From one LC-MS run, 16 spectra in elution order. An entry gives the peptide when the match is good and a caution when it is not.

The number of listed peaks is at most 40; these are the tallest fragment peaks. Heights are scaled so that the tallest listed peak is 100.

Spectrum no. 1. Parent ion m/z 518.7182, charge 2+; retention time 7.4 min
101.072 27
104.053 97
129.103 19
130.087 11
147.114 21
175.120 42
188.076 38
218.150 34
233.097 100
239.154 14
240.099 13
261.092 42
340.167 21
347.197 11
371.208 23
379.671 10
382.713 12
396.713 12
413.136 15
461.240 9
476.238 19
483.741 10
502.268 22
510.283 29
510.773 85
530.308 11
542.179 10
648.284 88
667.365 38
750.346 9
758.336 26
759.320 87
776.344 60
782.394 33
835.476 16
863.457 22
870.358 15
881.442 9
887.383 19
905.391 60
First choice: MEQGDEEAK (almost certain, 99%)
Elemental formula: C40H65N11O19S | Backbone bonds with an ion: 7 of 8
Peak identities: {"233.097": "a2", "104.053": "M immonium", "648.284": "y6", "759.320": "y7-NH3", "905.391": "y8", "776.344": "y7", "261.092": "b2", "218.150": "y2", "101.072": "Q immonium", "758.336": "y7-H2O", "147.114": "y1", "887.383": "y8-H2O", "129.103": "y1-H2O", "476.238": "y4", "130.087": "y1-NH3", "347.197": "y3", "379.671": "y7-H2O++"}

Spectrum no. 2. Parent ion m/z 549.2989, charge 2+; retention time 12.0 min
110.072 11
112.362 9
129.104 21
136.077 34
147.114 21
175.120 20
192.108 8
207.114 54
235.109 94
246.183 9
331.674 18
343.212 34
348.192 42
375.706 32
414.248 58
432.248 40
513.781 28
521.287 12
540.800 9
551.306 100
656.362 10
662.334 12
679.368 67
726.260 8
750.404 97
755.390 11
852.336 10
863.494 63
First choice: AYLAQHAPAR (almost certain, 99%)
Elemental formula: C49H76N16O13 | Backbone bonds with an ion: 8 of 9 | Protein match: Adenine-specific DNA methylase, contains a Zn-ribbon domain (SAMN02745219_00716, A0A1M6CPJ4) | Position in protein: 1036-1045
Peak identities: {"551.306": "y5", "750.404": "y7", "235.109": "b2", "679.368": "y6", "863.494": "y8", "414.248": "y4", "207.114": "a2", "348.192": "b3", "432.248": "y8++", "136.077": "Y immonium", "343.212": "y3", "375.706": "y7++", "513.781": "y9++", "175.120": "y1", "331.674": "y6-NH3++", "662.334": "y6-NH3", "755.390": "b7", "110.072": "H immonium"}

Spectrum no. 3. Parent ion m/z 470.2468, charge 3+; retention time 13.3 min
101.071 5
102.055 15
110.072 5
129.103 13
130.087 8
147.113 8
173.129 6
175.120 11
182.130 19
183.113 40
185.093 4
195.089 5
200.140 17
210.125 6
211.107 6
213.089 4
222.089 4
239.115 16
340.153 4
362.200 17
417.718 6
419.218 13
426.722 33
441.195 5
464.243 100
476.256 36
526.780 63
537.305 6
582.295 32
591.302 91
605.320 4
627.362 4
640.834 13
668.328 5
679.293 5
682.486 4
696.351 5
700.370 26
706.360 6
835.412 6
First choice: QVETVETQYRR (almost certain, 99%)
Elemental formula: C59H97N19O21 | Backbone bonds with an ion: 7 of 10 | Protein match: DNA-directed RNA polymerase subunit beta' (rpoC, A0A1M6LZ86) | Position in protein: 635-645
Peak identities: {"464.243": "precursor-H2O+++", "591.302": "y9++", "526.780": "y8++", "476.256": "y7++", "426.722": "y6++", "582.295": "y9-H2O++", "362.200": "y5++", "200.140": "a2", "102.055": "E immonium", "640.834": "y10++", "175.120": "y1", "835.412": "y6-NH3", "417.718": "y6-H2O++", "706.360": "y5-NH3", "211.107": "b2-NH3", "210.125": "b2-H2O", "668.328": "b6-H2O", "441.195": "b4-NH3", "101.071": "a1", "605.320": "y4-NH3", "340.153": "b3-NH3"}

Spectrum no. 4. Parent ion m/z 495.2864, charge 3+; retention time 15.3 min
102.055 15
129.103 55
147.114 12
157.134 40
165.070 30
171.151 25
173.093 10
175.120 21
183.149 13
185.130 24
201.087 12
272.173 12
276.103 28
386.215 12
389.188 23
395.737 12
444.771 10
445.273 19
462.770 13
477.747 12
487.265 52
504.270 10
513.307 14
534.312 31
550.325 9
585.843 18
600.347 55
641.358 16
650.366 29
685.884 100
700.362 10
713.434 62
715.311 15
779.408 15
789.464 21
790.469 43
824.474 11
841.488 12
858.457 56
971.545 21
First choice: IAEAKLPKEVEEK (almost certain, 99%)
Elemental formula: C66H114N16O22 | Backbone bonds with an ion: 8 of 12 | Protein match: Lon protease (lon, A0A1M6FKV4) | Position in protein: 255-267
Peak identities: {"685.884": "y12++", "858.457": "y7", "129.103": "y1-H2O", "157.134": "a2", "650.366": "y11++", "185.130": "b2", "971.545": "y8", "585.843": "y10++", "641.358": "y11-H2O++", "102.055": "E immonium", "513.307": "b5", "147.114": "y1", "504.270": "y4", "550.325": "y9++"}

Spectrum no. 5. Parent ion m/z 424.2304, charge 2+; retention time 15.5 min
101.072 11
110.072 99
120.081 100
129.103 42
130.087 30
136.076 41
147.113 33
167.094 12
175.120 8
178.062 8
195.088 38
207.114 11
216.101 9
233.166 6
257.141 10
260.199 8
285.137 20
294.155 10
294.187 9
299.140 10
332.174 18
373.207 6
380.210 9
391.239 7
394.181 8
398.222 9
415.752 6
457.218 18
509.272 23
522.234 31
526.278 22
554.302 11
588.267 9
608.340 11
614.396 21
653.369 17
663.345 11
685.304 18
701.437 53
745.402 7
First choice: GHVYMLK (almost certain, 99%)
Elemental formula: C39H62N10O9S | Backbone bonds with an ion: 5 of 6 | Protein match: nitrite reductase (cytochrome; ammonia-forming) (GFC01_16690, A0A6N7IW88) | Position in protein: 100-106
Peak identities: {"110.072": "H immonium", "129.103": "y1-H2O", "136.076": "Y immonium", "195.088": "b2", "147.113": "y1", "130.087": "y1-NH3", "457.218": "b4", "653.369": "y5", "167.094": "a2", "554.302": "y4", "294.155": "b3", "588.267": "b5", "260.199": "y2", "394.181": "int. VYM", "391.239": "y3"}

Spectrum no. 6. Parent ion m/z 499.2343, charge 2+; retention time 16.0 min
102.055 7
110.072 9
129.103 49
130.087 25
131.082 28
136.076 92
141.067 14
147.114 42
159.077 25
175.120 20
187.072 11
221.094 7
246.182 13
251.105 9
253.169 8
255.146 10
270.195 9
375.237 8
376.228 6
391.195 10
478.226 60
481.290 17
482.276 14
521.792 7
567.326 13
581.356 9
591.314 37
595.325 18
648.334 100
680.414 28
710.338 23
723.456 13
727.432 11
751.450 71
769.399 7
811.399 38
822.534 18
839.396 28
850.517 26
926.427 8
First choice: ADYGLSSER (almost certain, 99%)
Elemental formula: C41H64N12O17 | Backbone bonds with an ion: 7 of 8 | Protein match: Homing endonuclease LAGLIDADG domain-containing protein (SAMN02745219_00802, A0A1M6D2X2) | Position in protein: 101-109
Peak identities: {"648.334": "y6", "136.076": "Y immonium", "478.226": "y4", "811.399": "y7", "591.314": "y5", "159.077": "a2", "175.120": "y1", "187.072": "b2", "391.195": "y3", "926.427": "y8", "221.094": "int. YG", "102.055": "E immonium"}
Probable second peptide in the scan: LRPEALAVK/2 at m/z 498.82, with y1 147.114, y2 246.182, b2 270.195, b5 567.326, b6 680.414, b7 751.450, b8 850.517

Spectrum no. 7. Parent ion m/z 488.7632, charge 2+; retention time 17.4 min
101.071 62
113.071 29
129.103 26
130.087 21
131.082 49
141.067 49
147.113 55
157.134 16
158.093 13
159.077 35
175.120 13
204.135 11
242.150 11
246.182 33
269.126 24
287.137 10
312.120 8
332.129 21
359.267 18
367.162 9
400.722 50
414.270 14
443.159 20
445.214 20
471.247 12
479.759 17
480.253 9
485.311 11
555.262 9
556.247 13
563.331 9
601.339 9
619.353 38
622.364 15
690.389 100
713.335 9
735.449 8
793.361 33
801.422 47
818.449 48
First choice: GTQAEMLVK (almost certain, 99%)
Elemental formula: C41H73N11O14S | Backbone bonds with an ion: 6 of 8
Peak identities: {"690.389": "y6", "101.071": "Q immonium", "147.113": "y1", "400.722": "y7-H2O++", "131.082": "a2", "141.067": "b2-H2O", "818.449": "y7", "801.422": "y7-NH3", "619.353": "y5", "159.077": "b2", "246.182": "y2", "129.103": "y1-H2O", "269.126": "b3-H2O", "130.087": "y1-NH3", "332.129": "int. AEM", "445.214": "int. AEML", "359.267": "y3", "479.759": "precursor-H2O++", "287.137": "b3", "601.339": "y5-H2O", "713.335": "b7-H2O", "480.253": "precursor-NH3++"}
Probable second peptide in the scan: AGIIHAPIGK/2 at m/z 488.80, with y2 204.135, b3 242.150, y4 414.270, y5 485.311, b6 563.331

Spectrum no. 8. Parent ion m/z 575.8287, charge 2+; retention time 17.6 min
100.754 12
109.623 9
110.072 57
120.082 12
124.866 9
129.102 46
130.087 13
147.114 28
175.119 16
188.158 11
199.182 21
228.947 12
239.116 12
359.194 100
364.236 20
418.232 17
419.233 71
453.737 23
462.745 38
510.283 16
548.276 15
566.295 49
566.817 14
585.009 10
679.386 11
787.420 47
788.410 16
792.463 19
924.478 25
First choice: IIHTVIDPDK (more likely than not, 65%); else ILHTVIDPDK (less likely, 25%)
These differ only by I and L, which have the same mass.
Peak identities (first sequence): {"359.194": "y3", "110.072": "H immonium", "787.420": "y7", "129.102": "y1-H2O", "462.745": "y8++", "147.114": "y1", "924.478": "y8", "453.737": "y8-H2O++", "199.182": "a2", "364.236": "b3", "792.463": "b7", "510.283": "y9-H2O++", "566.817": "precursor-H2O++", "130.087": "y1-NH3", "239.116": "int. HT"}

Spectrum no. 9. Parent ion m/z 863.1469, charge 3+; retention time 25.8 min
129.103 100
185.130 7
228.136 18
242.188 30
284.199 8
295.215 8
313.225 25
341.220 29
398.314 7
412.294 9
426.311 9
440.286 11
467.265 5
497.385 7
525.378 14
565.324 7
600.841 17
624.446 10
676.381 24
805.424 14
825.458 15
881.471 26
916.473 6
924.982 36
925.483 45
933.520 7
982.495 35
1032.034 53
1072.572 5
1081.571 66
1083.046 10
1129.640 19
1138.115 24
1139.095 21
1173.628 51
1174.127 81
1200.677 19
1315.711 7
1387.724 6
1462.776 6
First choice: IKAIVVDSPTTFDAPVKEPERFK (almost certain, 99%)
Elemental formula: C119H191N29O35 | Backbone bonds with an ion: 14 of 22 | Protein match: Aldehyde:ferredoxin oxidoreductase (SAMN02745219_01163, A0A1M6EA57) | Position in protein: 199-221
Peak identities: {"129.103": "y1-H2O", "1174.127": "y21++ isotope", "1081.571": "y19++", "1032.034": "y18++", "1173.628": "y21++", "925.483": "y16++ isotope", "924.982": "y16++", "982.495": "y17++", "242.188": "b2", "881.471": "y15++", "313.225": "b3", "1138.115": "y20++", "676.381": "y5", "1200.677": "y10", "1129.640": "y9", "600.841": "y10++", "805.424": "y6", "525.378": "b5", "624.446": "b6", "426.311": "b4", "412.294": "int. KAIV", "284.199": "int. AIV", "295.215": "b3-H2O", "1315.711": "y11", "933.520": "y7", "565.324": "y9++", "398.314": "a4", "497.385": "a5", "185.130": "int. AI", "916.473": "y16-NH3++", "1462.776": "y12", "1072.572": "y19-H2O++", "467.265": "y7++"}

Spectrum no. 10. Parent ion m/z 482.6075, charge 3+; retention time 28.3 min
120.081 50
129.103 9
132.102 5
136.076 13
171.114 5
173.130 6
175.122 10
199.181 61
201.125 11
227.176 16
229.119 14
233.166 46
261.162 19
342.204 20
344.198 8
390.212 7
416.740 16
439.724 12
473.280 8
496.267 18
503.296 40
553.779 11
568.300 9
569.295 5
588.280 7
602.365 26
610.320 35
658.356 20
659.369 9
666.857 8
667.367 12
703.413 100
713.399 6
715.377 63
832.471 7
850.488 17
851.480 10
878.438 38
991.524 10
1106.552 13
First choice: IILDLYGPEREK (almost certain, 99%)
Elemental formula: C66H108N16O20 | Backbone bonds with an ion: 7 of 11 | Protein match: Putative ABC transport system ATP-binding protein (SAMN02745219_02678, A0A1M6JRC8) | Position in protein: 227-238
Peak identities: {"715.377": "y6", "199.181": "a2", "878.438": "y7", "610.320": "y10++", "342.204": "int. ILD", "658.356": "y5", "496.267": "y8++", "227.176": "b2", "136.076": "Y immonium", "1106.552": "y9", "439.724": "y7++", "553.779": "y9++", "991.524": "y8", "129.103": "y1-H2O", "666.857": "y11++"}
Probable second peptide in the scan: LFTVLNTR/2 at m/z 482.29, with b2 261.162, y3 390.212, y4 503.296, y5 602.365, y6 703.413

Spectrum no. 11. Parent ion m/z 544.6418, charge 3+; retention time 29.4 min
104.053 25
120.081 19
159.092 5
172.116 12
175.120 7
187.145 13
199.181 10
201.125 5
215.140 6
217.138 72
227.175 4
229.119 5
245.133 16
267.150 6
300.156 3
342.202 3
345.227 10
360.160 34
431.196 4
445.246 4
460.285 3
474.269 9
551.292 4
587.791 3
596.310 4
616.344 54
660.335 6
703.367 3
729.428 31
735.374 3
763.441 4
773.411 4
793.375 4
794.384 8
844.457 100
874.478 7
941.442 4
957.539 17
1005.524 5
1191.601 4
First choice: IITIWNEATDKVTK (about even, 60%)
Peak identities: {"199.181": "a2", "1005.524": "y9", "159.092": "W immonium", "596.310": "y10++", "227.175": "b2", "1191.601": "y10", "703.367": "y12++", "587.791": "y10-NH3++"}
Probable second peptide in the scan: MLDLAAEGIR/2 at m/z 544.80, with y1 175.120, b2 245.133, y3 345.227, b3 360.160, y4 474.269, y6 616.344, y7 729.428, y8 844.457, y9 957.539

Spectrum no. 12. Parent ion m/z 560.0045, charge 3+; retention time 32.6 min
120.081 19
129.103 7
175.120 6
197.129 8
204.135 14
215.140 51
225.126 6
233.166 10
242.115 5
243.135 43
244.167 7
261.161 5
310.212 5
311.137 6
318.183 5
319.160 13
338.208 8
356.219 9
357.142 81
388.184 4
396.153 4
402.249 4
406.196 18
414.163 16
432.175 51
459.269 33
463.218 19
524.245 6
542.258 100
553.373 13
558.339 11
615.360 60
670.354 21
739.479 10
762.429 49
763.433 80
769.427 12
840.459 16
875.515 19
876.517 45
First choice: RVEIGDVAVSVPVLPK (highly likely, 90%)
Elemental formula: C76H132N20O22 | Backbone bonds with an ion: 6 of 15 | Protein match: DUF3786 domain-containing protein (SAMN02745219_03175, A0A1M6LKP3) | Position in protein: 137-152
Peak identities: {"670.354": "b6", "120.081": "b2-NH3++", "840.459": "b8", "553.373": "y5", "769.427": "b7", "739.479": "y7", "129.103": "y1-H2O", "244.167": "y2"}
Probable second peptide in the scan: EIIFGVGGGIR/2 at m/z 559.33, with y1 175.120, b2 243.135, b3 356.219, y4 402.249, y5 459.269, y6 558.339, y7 615.360, y8 762.429, y9 875.515

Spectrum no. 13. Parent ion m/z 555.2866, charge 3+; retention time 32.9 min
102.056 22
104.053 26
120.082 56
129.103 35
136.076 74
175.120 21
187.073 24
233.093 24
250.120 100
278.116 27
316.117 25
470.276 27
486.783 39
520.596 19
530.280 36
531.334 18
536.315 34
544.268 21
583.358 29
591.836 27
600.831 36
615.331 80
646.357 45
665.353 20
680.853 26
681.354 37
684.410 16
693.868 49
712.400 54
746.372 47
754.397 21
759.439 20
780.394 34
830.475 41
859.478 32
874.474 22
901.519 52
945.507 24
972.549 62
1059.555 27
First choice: NYGEEVAAAIDKEVR (almost certain, 99%)
Elemental formula: C71H114N20O26 | Backbone bonds with an ion: 11 of 14
Peak identities: {"250.120": "a2", "136.076": "Y immonium", "972.549": "y9", "901.519": "y8", "693.868": "y13++", "646.357": "y5", "830.475": "y7", "486.783": "y9++", "600.831": "y11++", "536.315": "y10++", "591.836": "y11-H2O++", "278.116": "b2", "316.117": "int. GEE", "187.073": "int. GE", "102.056": "E immonium", "175.120": "y1", "759.439": "y6", "665.353": "y12++", "531.334": "y4"}

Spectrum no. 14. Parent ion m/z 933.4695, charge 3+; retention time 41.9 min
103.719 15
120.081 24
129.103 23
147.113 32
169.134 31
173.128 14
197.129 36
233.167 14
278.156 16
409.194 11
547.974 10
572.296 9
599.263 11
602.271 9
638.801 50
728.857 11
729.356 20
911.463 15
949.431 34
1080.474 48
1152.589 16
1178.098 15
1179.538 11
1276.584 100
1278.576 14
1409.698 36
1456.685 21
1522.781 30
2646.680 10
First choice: FLDEIGVHQIEAGIPVMGGDEMEAIK (highly likely, 90%)
Elemental formula: C123H196N30O40S2 | Backbone bonds with an ion: 8 of 25 | Protein match: Homocitrate synthase NifV (SAMN02745219_02409, A0A1M6IT90) | Position in protein: 47-72
Peak identities: {"1276.584": "y12", "638.801": "y12++", "1080.474": "y10", "1409.698": "b13", "197.129": "int. PV", "949.431": "y9", "147.113": "y1", "169.134": "int. PV-CO", "1522.781": "b14", "120.081": "F immonium", "129.103": "y1-H2O", "1152.589": "b10", "911.463": "b8", "233.167": "a2", "409.194": "y7-H2O++", "1179.538": "y11"}

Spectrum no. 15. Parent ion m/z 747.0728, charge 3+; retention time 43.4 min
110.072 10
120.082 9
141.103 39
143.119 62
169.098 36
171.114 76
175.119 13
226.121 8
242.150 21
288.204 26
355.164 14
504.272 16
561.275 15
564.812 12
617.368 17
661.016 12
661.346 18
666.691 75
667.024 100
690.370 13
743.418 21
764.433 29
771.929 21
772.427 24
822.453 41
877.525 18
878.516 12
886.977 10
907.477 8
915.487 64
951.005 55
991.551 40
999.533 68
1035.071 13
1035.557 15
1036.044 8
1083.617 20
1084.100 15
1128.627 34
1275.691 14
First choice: GIAPAGETGPLFHNLFLSEIR (almost certain, 99%)
Elemental formula: C103H159N27O29 | Backbone bonds with an ion: 17 of 20 | Protein match: Heterodisulfide reductase subunit C (SAMN02745219_00998, A0A1M6DTW5) | Position in protein: 109-129
Peak identities: {"667.024": "y18+++ isotope", "171.114": "b2", "666.691": "y18+++", "999.533": "y18++", "915.487": "y16++", "143.119": "a2", "951.005": "y17++", "822.453": "y14++", "991.551": "y8", "141.103": "int. AP-CO", "169.098": "int. AP", "1128.627": "y9", "764.433": "y6", "288.204": "y2", "772.427": "y13++ isotope", "242.150": "b3", "771.929": "y13++", "743.418": "y12++", "877.525": "y7", "617.368": "y5", "504.272": "y4", "1275.691": "y10", "355.164": "int. PAGE", "690.370": "y19+++", "175.119": "y1", "564.812": "y9++", "110.072": "H immonium", "886.977": "y15++", "120.082": "F immonium", "226.121": "int. PAG"}

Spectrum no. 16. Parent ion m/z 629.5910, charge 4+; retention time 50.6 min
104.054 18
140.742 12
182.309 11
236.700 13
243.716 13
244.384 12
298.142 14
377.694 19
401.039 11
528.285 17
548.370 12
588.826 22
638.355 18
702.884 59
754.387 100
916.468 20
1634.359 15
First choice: HIGKQALLDEAVEMLIPEAYFK (about even, 60%)
Peak identities: {"754.387": "y6", "702.884": "b13++", "588.826": "b11++", "377.694": "y6++", "104.054": "M immonium", "638.355": "b12++", "528.285": "y4", "298.142": "int. PEA"}

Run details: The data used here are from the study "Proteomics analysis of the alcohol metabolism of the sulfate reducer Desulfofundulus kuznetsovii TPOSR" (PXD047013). The sample originates from Desulfofundulus sp. TPOSR. Proteolytic enzyme: trypsin. Spectra from Orbitrap Exploris 480, fragmentation method HCD.